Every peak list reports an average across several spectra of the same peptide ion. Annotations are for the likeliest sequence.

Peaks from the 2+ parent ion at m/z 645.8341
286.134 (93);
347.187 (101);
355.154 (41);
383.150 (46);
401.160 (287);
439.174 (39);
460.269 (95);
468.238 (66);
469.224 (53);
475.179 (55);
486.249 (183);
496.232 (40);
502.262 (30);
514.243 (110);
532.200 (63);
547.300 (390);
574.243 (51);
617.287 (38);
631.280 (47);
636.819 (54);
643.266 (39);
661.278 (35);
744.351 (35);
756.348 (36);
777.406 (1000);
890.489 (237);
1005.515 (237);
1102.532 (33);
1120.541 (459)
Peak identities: b3 at 286.134 | y3 at 347.187 | b4-H2O at 383.150 | b4 at 401.160 | y4 at 460.269 | internal DDIM at 475.179 | a5 at 486.249 | b5-H2O at 496.232 | b5 at 514.243 | y5 at 547.300 | prec-H2O²⁺ at 636.819 | b7 at 744.351 | y7 at 777.406 | y8 at 890.489 | y9 at 1005.515 | y10-H2O at 1102.532 | y10 at 1120.541
Candidate peptides:
* GIDDIMVSLAEK	0.99
Molecular formula: C55H95N13O20S | Share of listed intensity explained: 87% | Order not shown by the fragments: G1-I2, M6-V7, A10-K12

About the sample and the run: In terms of species, the sample is from Zea mays. Fragmented using CID.